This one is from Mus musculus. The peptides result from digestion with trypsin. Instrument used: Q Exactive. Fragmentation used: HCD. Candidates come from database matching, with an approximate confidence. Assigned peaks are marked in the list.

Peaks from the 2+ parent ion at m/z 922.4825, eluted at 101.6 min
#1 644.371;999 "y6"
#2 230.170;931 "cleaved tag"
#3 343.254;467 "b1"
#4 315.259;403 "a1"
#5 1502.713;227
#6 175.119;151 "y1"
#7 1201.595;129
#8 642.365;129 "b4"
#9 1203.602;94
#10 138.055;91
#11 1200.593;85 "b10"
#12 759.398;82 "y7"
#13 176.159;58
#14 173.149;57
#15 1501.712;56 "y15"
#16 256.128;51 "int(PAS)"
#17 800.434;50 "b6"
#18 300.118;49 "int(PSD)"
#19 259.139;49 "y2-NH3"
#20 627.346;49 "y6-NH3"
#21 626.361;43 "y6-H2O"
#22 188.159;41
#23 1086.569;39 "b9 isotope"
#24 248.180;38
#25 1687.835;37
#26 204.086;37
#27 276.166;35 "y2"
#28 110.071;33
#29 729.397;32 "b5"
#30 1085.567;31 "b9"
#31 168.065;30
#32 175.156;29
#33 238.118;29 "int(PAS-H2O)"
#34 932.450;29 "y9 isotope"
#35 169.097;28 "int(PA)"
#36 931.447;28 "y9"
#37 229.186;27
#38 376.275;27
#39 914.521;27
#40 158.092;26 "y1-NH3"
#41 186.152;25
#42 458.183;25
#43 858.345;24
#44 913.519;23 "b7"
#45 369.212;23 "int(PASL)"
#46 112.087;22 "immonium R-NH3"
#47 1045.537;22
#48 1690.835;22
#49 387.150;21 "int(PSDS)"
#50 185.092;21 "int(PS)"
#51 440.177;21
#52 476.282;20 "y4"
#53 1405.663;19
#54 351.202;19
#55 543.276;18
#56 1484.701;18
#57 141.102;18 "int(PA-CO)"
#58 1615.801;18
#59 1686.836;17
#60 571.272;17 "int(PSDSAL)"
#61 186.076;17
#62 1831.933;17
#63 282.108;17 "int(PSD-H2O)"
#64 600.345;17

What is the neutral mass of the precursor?
M = (m/z − 1.00728) × 2 = 1842.950 Da.

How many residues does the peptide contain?
16 residues long.

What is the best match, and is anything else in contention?
(tmt)-LPSDSALGDDPASLTR (secure, 99%)

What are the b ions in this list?
b1, b4, b5, b6, b7, b9 and b10.

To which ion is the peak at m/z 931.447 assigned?
m/z 931.447, ion y9, the last 9 residues (GDDPASLTR), charge 1+.

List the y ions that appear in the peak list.
y1, y2, y4, y6, y7, y9 and y15.